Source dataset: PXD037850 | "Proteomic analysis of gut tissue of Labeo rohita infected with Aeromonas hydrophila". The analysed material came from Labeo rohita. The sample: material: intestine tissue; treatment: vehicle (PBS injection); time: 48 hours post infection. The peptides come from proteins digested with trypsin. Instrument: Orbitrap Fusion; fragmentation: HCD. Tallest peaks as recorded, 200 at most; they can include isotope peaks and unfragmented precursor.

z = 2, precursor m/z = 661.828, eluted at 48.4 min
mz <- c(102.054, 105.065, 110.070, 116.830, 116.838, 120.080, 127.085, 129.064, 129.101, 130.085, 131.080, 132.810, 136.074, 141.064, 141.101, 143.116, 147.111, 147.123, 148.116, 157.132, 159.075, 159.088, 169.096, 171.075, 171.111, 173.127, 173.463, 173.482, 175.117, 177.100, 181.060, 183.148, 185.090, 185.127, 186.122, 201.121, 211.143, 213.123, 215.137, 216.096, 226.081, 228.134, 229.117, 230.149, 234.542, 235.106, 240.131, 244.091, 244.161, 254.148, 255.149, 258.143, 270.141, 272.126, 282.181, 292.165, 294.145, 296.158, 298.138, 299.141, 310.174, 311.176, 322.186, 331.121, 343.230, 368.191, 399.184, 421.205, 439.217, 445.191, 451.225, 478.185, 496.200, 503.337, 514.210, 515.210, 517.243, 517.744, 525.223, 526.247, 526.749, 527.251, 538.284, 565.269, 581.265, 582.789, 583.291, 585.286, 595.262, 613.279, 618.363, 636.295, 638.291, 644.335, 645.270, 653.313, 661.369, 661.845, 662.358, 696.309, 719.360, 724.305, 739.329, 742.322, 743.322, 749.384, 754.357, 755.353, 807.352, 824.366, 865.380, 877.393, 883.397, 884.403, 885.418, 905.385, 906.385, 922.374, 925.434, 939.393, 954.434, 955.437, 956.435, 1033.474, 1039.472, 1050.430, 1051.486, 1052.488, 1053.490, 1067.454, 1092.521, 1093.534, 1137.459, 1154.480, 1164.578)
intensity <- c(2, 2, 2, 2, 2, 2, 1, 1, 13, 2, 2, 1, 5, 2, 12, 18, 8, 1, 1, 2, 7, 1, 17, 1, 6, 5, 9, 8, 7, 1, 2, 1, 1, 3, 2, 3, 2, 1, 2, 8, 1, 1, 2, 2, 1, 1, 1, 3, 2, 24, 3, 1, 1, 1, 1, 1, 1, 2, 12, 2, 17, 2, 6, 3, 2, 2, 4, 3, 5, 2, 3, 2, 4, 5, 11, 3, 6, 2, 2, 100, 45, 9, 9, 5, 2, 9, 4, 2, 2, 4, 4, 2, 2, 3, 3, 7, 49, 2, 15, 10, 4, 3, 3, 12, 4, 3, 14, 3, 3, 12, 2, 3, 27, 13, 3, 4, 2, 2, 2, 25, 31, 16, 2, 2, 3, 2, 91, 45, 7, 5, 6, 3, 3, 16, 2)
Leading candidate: ASLPAETDVEYK
Match probability: 0.99
Mods: none
Elemental formula: C58H91N13O22
Explained intensity: 63%
Backbone bonds with an ion: 10 of 11
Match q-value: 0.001
Peptide ends: one end was not made by the enzyme
Residues whose order the peaks leave open: A1-S2
Peak annotations:
102.054: imm(E)
129.101: y1-H2O
130.085: y1-NH3
131.080: a2
136.074: imm(Y)
141.064: b2-H2O
141.101: internal PA-CO
147.111: y1
148.116: y1+i
159.075: b2
169.096: internal PA
173.127: internal SL-CO
183.148: internal LP-CO
201.121: internal SL
211.143: internal LP
229.117: internal VE
244.161: a3
254.148: b3-H2O
255.149: b3-H2O+i
282.181: internal LPA
292.165: y2-H2O
298.138: internal PAE
299.141: internal PAE+i
310.174: y2
311.176: y2+i
399.184: internal PAET
421.205: y3-H2O
439.217: y3
445.191: internal ETDV
514.210: internal PAETD
515.210: internal PAETD+i
517.243: y9-H2O²⁺
517.744: y9-H2O²⁺+i
526.247: y9²⁺
526.749: y9²⁺+i
527.251: y9²⁺+2i
538.284: y4
582.789: y10²⁺
583.291: y10²⁺+i
613.279: internal PAETDV
653.313: y5
754.357: y6
865.380: y7-H2O
883.397: y7
884.403: y7+i
954.434: y8
955.437: y8+i
956.435: y8+2i
1033.474: y9-H2O
1051.486: y9
1052.488: y9+i
1053.490: y9+2i
1164.578: y10